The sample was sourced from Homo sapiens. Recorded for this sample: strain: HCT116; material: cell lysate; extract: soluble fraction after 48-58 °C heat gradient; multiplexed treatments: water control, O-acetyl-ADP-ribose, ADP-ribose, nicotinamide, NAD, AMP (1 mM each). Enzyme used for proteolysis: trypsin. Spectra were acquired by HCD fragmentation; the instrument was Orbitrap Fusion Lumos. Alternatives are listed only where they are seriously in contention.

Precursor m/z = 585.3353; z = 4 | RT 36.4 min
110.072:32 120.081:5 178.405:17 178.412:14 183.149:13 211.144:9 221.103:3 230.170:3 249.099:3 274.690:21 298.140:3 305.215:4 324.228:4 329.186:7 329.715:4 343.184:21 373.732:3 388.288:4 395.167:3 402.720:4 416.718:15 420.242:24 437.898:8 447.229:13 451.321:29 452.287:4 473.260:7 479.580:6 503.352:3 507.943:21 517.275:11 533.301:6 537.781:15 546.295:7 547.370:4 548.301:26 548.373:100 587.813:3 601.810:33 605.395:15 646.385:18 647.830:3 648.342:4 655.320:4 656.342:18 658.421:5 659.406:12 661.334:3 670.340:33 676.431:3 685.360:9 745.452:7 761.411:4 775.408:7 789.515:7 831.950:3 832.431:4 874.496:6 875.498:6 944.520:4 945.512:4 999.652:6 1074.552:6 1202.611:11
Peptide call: (+304.21)-DQHFLEQHPLLQPK(+304.21) (almost certain)
Modified residues: a TMTpro tag on the N-terminus and a TMTpro tag on K14
Calculated monoisotopic mass: 2337.3090 Da
Mass error: +1.3 ppm
Share of listed intensity explained: 71%
Protein match: G1/S-specific cyclin-E1 (CCNE1, P24864)
Taxon: Homo sapiens
Peaks accounted for: 451.321 is y1, 548.373 is y2, 274.690 is y2²⁺, 676.431 is y3, 789.515 is y4, 999.652 is y6, 420.242 is b1, 548.301 is b2, 685.360 is b3, 343.184 is b3²⁺, 832.431 is b4, 416.718 is b4²⁺, 945.512 is b5, 473.260 is b5²⁺, 1074.552 is b6, 537.781 is b6²⁺, 1202.611 is b7, 601.810 is b7²⁺, 670.340 is b8²⁺, 447.229 is b8³⁺, 479.580 is b9³⁺, 775.408 is b10²⁺, 517.275 is b10³⁺, 831.950 is b11²⁺, 658.421 is y3-H2O, 659.406 is y3-NH3, 661.334 is b8-H2O²⁺, 183.149 is int(PL-CO), 211.144 is int(PL), 324.228 is int(PLL), 395.167 is int(EQH), 452.287 is int(PLLQ), 110.072 is imm H, 120.081 is imm F, 305.215 is cleaved tag